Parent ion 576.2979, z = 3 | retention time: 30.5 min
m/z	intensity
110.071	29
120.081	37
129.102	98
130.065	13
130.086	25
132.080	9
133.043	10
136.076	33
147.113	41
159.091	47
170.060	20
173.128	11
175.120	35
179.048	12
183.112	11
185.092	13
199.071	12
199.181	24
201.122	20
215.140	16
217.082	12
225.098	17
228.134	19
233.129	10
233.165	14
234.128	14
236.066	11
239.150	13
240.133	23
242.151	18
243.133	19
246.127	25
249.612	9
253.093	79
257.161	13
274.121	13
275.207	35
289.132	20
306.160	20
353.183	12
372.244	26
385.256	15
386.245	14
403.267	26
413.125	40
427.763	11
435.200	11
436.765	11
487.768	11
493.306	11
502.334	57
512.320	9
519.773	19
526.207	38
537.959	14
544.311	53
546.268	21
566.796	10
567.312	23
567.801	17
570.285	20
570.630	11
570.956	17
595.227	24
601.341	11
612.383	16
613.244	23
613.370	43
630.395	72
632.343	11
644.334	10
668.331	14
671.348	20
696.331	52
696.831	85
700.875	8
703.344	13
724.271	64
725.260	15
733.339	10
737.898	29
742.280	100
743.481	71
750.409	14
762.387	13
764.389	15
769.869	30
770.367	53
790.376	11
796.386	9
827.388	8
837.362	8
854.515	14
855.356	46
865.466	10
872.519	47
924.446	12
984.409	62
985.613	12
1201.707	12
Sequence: DHC[Carbamidomethyl]LSELEIQVQKK - 99%
Modified residues: carbamidomethylation on C3
Chemical formula: C73H123N21O25S
Calculated mass: 1725.8720 Da
Precursor mass error: -0.1 ppm
Fragment ions: 147.113 -> y(1); 275.207 -> y(2); 403.267 -> y(3); 502.334 -> y(4); 630.395 -> y(5); 743.481 -> y(6); 372.244 -> y(6)^2; 872.519 -> y(7); 436.765 -> y(7)^2; 985.613 -> y(8); 493.306 -> y(8)^2; 601.341 -> y(10)^2; 737.898 -> y(12)^2; 537.959 -> y(13)^3; 253.093 -> b(2); 413.125 -> b(3); 526.207 -> b(4); 613.244 -> b(5); 742.280 -> b(6); 855.356 -> b(7); 984.409 -> b(8); 129.102 -> y(1)-H2O; 130.086 -> y(1)-NH3; 385.256 -> y(3)-H2O; 386.245 -> y(3)-NH3; 613.370 -> y(5)-NH3; 854.515 -> y(7)-H2O; 427.763 -> y(7)-H2O^2; 595.227 -> b(5)-H2O; 724.271 -> b(6)-H2O; 837.362 -> b(7)-H2O; 225.098 -> a(2); 570.630 -> parent-NH3^3; 173.128 -> int LS-CO; 183.112 -> int LS-H2O; 199.071 -> int SE-H2O; 201.122 -> int LS; 215.140 -> int EL-CO; 217.082 -> int SE; 228.134 -> int QV; 242.151 -> int IQ; 243.133 -> int EL; 246.127 -> int C[Carbamidomethyl]L-CO; 257.161 -> int QK; 274.121 -> int C[Carbamidomethyl]L; 110.071 -> imm(H); 133.043 -> imm(C(cam))

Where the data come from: Recorded for this sample: run type: standard. The technique used to fragment the peptides was HCD. No biological sample was used; the peptides were synthesised.